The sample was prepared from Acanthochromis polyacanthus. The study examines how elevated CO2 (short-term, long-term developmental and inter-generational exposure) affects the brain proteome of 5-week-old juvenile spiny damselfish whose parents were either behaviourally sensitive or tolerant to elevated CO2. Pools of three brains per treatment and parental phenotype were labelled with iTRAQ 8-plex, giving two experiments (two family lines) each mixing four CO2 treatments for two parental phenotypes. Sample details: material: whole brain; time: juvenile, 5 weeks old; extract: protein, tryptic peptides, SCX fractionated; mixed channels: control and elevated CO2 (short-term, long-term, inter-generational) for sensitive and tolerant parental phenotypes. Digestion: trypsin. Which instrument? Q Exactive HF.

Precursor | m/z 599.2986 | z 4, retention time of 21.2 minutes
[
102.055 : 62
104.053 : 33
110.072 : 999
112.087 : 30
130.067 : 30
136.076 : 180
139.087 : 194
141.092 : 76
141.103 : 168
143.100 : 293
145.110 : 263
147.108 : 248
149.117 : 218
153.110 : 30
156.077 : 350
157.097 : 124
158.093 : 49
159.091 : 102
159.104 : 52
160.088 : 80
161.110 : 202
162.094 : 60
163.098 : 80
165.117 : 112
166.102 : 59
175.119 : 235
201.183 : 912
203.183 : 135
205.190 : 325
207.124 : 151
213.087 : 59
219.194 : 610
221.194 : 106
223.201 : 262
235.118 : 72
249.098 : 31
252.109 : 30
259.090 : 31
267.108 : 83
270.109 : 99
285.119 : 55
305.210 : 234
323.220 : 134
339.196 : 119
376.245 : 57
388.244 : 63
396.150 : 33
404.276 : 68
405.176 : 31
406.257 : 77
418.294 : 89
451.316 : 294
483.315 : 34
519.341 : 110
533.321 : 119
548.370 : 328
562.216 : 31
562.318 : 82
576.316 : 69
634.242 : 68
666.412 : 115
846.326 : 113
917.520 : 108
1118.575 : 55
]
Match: [+304.2054]-TLFHNPHVNALPDGYEEH - 99%
Precursor error: -2.3 ppm
Intensity explained: 29%
Species: Acanthochromis polyacanthus
Neutral mass: 2393.165 Da
Order not shown by the fragments: H4-N5, P6-H7, V8-L11, P12-D13, G14-E16
Assignments:
- 102.055: E immonium
- 110.072: H immonium
- 136.076: Y immonium
- 156.077: y1+
- 267.108: y2-H2O+
- 270.109: PDG internal
- 285.119: y2+
- 305.210: whole tag
- 396.150: y3-H2O+
- 406.257: b1+
- 519.341: b2+
- 562.216: PDGYE internal
- 576.316: b7++
- 634.242: y5+
- 666.412: b3+
- 846.326: y7+
- 917.520: b5+